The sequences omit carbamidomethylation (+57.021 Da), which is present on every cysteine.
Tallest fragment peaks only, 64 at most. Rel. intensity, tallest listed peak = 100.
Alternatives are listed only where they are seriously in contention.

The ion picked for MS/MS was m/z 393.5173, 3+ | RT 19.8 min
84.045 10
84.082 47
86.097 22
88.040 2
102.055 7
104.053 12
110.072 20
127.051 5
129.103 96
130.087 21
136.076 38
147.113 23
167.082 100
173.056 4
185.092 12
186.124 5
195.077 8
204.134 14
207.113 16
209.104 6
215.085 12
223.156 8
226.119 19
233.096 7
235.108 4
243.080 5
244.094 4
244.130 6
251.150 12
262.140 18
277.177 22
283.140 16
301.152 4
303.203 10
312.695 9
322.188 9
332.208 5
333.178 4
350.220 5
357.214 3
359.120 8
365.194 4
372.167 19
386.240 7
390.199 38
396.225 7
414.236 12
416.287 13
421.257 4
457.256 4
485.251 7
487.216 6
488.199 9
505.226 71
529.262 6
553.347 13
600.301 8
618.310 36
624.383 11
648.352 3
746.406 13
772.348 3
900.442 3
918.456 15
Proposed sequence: EMGDKIN(+0.98)GADK (99%)
Mods: deamidation on N7
Elemental formula: C47H79N13O20S
Calculated mass: 1177.5285 Da
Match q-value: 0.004
Protein: Chaperone protein DnaK (dnaK, A0A0B7GVT9)
Neutral mass: 1177.530 Da
Order taken from the database: E1-M2, G3-D4
Peak assignments:
84.045 10 immonium E-H2O
84.082 47 immonium K-NH3
86.097 22 immonium L/I
88.040 2 immonium D
102.055 7 a1
104.053 12 immonium M
110.072 20 unassigned
127.051 5 unassigned
129.103 96 y1-H2O
130.087 21 y1-NH3
136.076 38 unassigned
147.113 23 y1
167.082 100 unassigned
173.056 4 unassigned
185.092 12 unassigned
186.124 5 unassigned
195.077 8 unassigned
204.134 14 unassigned
207.113 16 unassigned
209.104 6 unassigned
215.085 12 unassigned
223.156 8 unassigned
226.119 19 unassigned
233.096 7 a2
235.108 4 unassigned
243.080 5 b2-H2O
244.094 4 int N(+0.98)GA
244.130 6 y2-H2O
251.150 12 unassigned
262.140 18 y2
277.177 22 unassigned
283.140 16 unassigned
301.152 4 int GDK
303.203 10 unassigned
312.695 9 unassigned
322.188 9 unassigned
332.208 5 unassigned
333.178 4 y3
350.220 5 unassigned
357.214 3 int DKI
359.120 8 int N(+0.98)GAD
365.194 4 y7-NH3++
372.167 19 unassigned
386.240 7 unassigned
390.199 38 y4
396.225 7 unassigned
414.236 12 int GDKI
416.287 13 unassigned
421.257 4 unassigned
457.256 4 unassigned
485.251 7 unassigned
487.216 6 y5-H2O
488.199 9 y5-NH3
505.226 71 y5
529.262 6 unassigned
553.347 13 unassigned
600.301 8 y6-H2O
618.310 36 y6
624.383 11 unassigned
648.352 3 unassigned
746.406 13 y7
772.348 3 unassigned
900.442 3 y9-H2O
918.456 15 y9

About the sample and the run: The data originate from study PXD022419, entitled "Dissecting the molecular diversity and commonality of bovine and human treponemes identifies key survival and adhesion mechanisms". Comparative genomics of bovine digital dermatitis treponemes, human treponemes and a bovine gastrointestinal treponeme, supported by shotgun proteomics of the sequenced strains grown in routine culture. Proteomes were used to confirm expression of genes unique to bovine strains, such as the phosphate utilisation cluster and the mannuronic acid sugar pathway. Sample conditions: organism: Treponema phagedenis; material: cell pellet. The proteins had been digested by trypsin. The mass spectrometer was Q Exactive.